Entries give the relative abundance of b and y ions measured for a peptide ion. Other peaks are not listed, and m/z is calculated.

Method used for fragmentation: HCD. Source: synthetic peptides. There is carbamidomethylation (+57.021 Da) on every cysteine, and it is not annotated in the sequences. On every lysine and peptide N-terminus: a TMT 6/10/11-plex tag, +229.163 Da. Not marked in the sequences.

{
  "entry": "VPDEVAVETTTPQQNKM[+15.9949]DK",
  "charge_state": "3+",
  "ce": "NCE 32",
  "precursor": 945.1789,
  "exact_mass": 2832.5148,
  "mz_values": [329.239,376.276,541.318,670.361,731.908,769.429,782.432,840.466,883.480,948.001,997.535,1033.054,1068.578,1253.149],
  "intensity_values": [100.00,38.09,23.80,9.52,33.33,9.52,9.52,14.28,4.76,4.76,4.76,4.76,4.76,14.28],
  "ion": ["b1","y1","b3","b4","y8 2+","b5","y9 2+","b6","y11 2+","y12 2+","y13 2+","y14 2+","b8","y18 2+"]
}

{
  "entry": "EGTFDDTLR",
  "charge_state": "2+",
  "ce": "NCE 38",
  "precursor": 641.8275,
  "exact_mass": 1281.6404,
  "mz_values": [175.119,288.203,359.213,389.251,416.234,504.278,517.282,619.305,664.350,766.373,779.377,867.421,894.404,924.442,995.452,1108.536],
  "intensity_values": [85.99,12.00,27.00,100.00,8.00,58.01,25.00,3.00,14.00,4.00,39.99,3.00,56.01,17.00,17.00,9.00],
  "ion": ["y1","y2","b1","y3","b2","y4","b3","y5","b4","y6","b5","y7","b6","y8","b7","b8"]
}

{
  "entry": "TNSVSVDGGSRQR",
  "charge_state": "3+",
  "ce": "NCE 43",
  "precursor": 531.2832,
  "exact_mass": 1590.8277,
  "mz_values": [175.119,230.143,302.170,303.178,330.680,331.218,388.194,445.261,481.244,530.778,532.293,574.294,631.361,660.354,709.365,718.393,775.381,932.489,961.481],
  "intensity_values": [23.00,2.00,2.00,7.00,100.00,4.00,11.00,16.00,2.00,2.00,43.99,3.00,21.00,13.00,4.00,27.00,6.00,9.00,4.00],
  "ion": ["y1","y3 2+","y5 2+","y2","y6 2+","b1","y7 2+","b2","y9 2+","y10 2+","b3","y11 2+","b4","y6","b12 2+","b5","y7","b7","y9"]
}

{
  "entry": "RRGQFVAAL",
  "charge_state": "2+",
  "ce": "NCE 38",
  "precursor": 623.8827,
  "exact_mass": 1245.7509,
  "mz_values": [132.102,203.139,274.176,364.230,386.271,437.764,487.298,522.817,542.372,558.335,861.494],
  "intensity_values": [30.88,41.19,7.35,19.12,17.65,48.54,55.86,100.00,13.23,61.77,11.77],
  "ion": ["y1","y2","y3","b4 2+","b1","b5 2+","b6 2+","b7 2+","b2","b8 2+","y8"]
}

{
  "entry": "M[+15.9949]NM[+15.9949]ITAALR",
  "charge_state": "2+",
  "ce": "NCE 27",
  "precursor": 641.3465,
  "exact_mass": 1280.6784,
  "mz_values": [175.119,288.203,359.240,377.206,430.277,491.249,531.325,644.409,751.368,852.416,905.487,923.453,994.490,1107.574],
  "intensity_values": [100.00,7.81,6.25,21.88,9.38,4.69,7.81,7.81,7.81,6.25,10.94,14.06,14.06,20.31],
  "ion": ["y1","y2","y3","b1","y4","b2","y5","y6","b4","b5","y8","b6","b7","b8"]
}

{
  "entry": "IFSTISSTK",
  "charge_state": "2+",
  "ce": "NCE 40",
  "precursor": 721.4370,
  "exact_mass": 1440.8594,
  "mz_values": [343.254,376.276,477.323,490.323,564.355,577.355,651.387,678.402,764.472,791.486,865.519,878.518,952.551,965.551,1066.598,1099.620],
  "intensity_values": [100.00,42.99,21.00,30.00,21.00,21.00,35.01,24.00,11.00,10.00,7.00,7.00,10.00,2.00,1.00,12.00],
  "ion": ["b1","y1","y2","b2","y3","b3","y4","b4","y5","b5","y6","b6","y7","b7","b8","y8"]
}

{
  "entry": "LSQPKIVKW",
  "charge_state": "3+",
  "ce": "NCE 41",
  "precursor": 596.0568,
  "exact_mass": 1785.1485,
  "mz_values": [205.097,343.254,430.286,506.831,558.345,562.355,563.373,612.908,614.913,661.423,678.942,722.458,774.508,1131.765,1228.818],
  "intensity_values": [11.00,64.99,66.99,58.98,100.00,93.99,56.98,43.99,81.98,68.02,11.00,62.01,45.00,11.00,30.00],
  "ion": ["y1","b1","b2","b5 2+","b3","y2","b6 2+","b7 2+","y6 2+","y3","y7 2+","y8 2+","y4","y5","y6"]
}

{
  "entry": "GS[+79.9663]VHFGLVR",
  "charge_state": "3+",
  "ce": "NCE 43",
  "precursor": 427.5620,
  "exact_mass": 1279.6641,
  "mz_values": [175.119,274.187,287.192,345.662,364.714,387.271,444.293,447.707,454.190,591.361,728.420],
  "intensity_values": [100.00,12.00,33.01,9.00,6.00,12.00,98.00,3.00,9.00,91.02,8.00],
  "ion": ["y1","y2","b1","b4 2+","y6 2+","y3","y4","b6 2+","b2","y5","y6"]
}

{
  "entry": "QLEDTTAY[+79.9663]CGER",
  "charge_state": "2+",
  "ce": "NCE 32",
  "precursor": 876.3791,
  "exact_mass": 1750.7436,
  "mz_values": [175.119,304.162,358.229,361.183,471.313,521.214,600.355,715.382,764.243,816.430,835.280,917.478,936.328,988.515,1037.376,1152.403,1231.545,1281.445,1391.575,1394.529,1448.597,1577.639],
  "intensity_values": [56.98,12.00,87.99,12.00,37.99,14.00,39.99,100.00,12.00,18.01,12.00,18.99,15.00,23.00,74.02,21.00,16.00,18.01,6.00,34.01,5.00,17.00],
  "ion": ["y1","y2","b1","y3","b2","y4","b3","b4","y5","b5","y6","b6","y7","b7","y8","y9","b8","y10","b9","y11","b10","b11"]
}

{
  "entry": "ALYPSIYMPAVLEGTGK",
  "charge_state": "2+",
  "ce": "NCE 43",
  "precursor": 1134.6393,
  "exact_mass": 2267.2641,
  "mz_values": [301.207,376.276,414.291,433.297,534.345,577.355,591.366,674.407,720.409,761.440,833.493,874.524,932.561,1003.599,1037.587,1100.651,1168.627,1231.692,1394.755],
  "intensity_values": [100.00,10.00,97.02,14.00,6.00,48.00,23.00,2.00,10.00,16.00,10.00,10.00,3.00,1.00,6.00,14.00,2.00,2.00,1.00],
  "ion": ["b1","y1","b2","y2","y3","b3","y4","b4","y5","b5","y6","b6","y7","y8","b7","y9","b8","y10","y11"]
}